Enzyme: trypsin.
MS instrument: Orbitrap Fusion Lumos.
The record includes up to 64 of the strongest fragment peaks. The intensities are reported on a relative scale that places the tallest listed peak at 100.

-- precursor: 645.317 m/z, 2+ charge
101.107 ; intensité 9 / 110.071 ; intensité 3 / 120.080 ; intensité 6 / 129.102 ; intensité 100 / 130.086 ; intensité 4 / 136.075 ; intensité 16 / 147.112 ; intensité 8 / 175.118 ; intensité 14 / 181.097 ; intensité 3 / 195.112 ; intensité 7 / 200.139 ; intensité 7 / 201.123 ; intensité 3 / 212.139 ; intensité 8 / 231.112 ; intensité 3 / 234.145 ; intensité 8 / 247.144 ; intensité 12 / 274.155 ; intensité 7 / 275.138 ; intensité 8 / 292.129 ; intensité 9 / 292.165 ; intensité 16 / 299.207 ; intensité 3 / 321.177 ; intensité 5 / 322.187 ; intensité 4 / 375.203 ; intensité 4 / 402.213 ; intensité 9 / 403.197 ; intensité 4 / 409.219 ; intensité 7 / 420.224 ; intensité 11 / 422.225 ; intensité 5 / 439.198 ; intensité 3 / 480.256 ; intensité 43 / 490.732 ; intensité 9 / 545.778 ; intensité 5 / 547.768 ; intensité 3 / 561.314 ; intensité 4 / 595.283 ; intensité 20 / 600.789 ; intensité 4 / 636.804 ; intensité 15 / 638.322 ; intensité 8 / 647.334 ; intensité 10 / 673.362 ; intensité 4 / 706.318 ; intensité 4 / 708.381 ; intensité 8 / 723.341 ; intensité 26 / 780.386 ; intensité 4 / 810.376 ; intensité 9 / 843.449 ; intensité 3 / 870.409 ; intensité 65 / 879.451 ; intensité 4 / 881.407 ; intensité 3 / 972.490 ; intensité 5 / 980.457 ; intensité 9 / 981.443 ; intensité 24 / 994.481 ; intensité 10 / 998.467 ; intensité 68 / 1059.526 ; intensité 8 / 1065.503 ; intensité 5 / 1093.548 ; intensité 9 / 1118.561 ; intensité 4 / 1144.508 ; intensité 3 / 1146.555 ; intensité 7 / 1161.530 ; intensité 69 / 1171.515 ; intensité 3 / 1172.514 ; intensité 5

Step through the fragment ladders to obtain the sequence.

The neutral mass is 1288.619 Da for the 2+ precursor at m/z 645.317.

Stepping through the y ions from the C-terminus, beginning from water plus a proton (19.018):
y1 175.118: +156.100 = R
y2 322.187: +147.069 = F
y3 409.219: +87.032 = S
y4 480.256: +71.037 = A
y5 595.283: +115.027 = D
y6 723.341: +128.058 = Q
y7 870.409: +147.068 = F
y8 998.467: +128.058 = Q
y9 1161.530: +163.063 = Y
From the final y ion to the full peptide (MH+): 128.10 = K

b-ion ladder, read starting at the N-terminus, from a single proton (1.007):
b2 292.165: +291.158 = a gap, perhaps K + Y
b3 420.224: +128.059 = Q
b? 810.376: +390.152 = an unread stretch
b? 881.407: +71.031 = A
End of the b ladder to MH+ - H2O: 390.21 = an unread stretch

Peptide: KYQFQDASFR | calculated mass: 1288.620 Da.

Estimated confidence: confident, 99%
Peak labels: 101.107 = a1+, 120.080 = immonium F, 136.075 = immonium Y, 175.118 = y1+, 274.155 = b2-H2O+, 275.138 = b2-NH3+, 292.129 = int(YQ), 292.165 = b2+, 322.187 = y2+, 402.213 = b3-H2O+, 403.197 = b3-NH3+, 409.219 = y3+, 420.224 = b3+, 439.198 = int(YQF), 480.256 = y4+, 490.732 = y8-H2O++, 595.283 = y5+, 636.804 = p-NH3++, 706.318 = y6-NH3+, 723.341 = y6+, 810.376 = b6+, 870.409 = y7+, 881.407 = b7+, 980.457 = y8-H2O+, 981.443 = y8-NH3+, 998.467 = y8+, 1144.508 = y9-NH3+, 1161.530 = y9+